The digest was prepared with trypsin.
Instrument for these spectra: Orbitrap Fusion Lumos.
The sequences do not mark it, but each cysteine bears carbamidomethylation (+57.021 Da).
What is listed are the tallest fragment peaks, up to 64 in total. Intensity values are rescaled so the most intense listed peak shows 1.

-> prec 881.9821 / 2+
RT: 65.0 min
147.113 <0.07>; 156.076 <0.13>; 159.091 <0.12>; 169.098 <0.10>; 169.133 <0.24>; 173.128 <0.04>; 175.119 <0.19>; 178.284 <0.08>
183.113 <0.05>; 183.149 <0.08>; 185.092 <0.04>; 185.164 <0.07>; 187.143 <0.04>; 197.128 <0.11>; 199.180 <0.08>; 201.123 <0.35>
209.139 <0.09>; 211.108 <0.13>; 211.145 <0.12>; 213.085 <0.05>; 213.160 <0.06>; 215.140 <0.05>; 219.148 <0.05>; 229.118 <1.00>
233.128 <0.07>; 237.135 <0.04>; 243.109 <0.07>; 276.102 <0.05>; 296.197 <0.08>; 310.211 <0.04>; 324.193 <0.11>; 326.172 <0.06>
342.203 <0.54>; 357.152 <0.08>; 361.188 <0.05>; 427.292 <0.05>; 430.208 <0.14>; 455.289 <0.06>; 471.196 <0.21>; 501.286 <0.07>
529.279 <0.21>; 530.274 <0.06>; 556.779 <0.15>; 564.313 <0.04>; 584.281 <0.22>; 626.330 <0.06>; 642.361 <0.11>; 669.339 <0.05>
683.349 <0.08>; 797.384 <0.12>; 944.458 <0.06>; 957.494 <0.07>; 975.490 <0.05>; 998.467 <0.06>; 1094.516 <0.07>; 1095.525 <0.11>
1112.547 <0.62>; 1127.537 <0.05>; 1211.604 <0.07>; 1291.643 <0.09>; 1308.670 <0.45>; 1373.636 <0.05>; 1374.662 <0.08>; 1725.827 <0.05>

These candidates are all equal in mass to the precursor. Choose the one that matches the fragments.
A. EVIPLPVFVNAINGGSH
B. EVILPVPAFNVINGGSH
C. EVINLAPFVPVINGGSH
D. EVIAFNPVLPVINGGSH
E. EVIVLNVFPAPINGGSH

The answer is B, EVILPVPAFNVINGGSH. Counting the matched b and y ions gives 8 for A, 15 for B, 8 for C, 8 for D and 7 for E.

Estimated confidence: 0.99
Peak assignments: 229.118 b2 | 1112.547 y11 | 342.203 b3 | 1308.670 y13 | 201.123 a2 | 169.133 int(PV-CO) | 584.281 y6 | 471.196 y5 | 529.279 int(PAFNV) | 556.779 y11²⁺ | 430.208 int(PAFN) | 211.108 b2-H2O | 156.076 y1 | 797.384 y8 | 211.145 int(LP) | 642.361 int(PAFNVI) | 1095.525 y11-NH3 | 197.128 int(PV) | 324.193 b3-H2O | 169.098 int(PA) | 1291.643 y13-NH3 | 183.149 int(LP-CO) | 357.152 y4 | 683.349 y7 | 243.109 y2 | 1211.604 y12 | 185.164 int(VI-CO) | 213.160 int(VI) | 455.289 b4 | 944.458 y9 | 998.467 y10-NH3 | 626.330 int(PVPAFN) | 427.292 a4 | 361.188 int(FNV) | 310.211 int(LPV)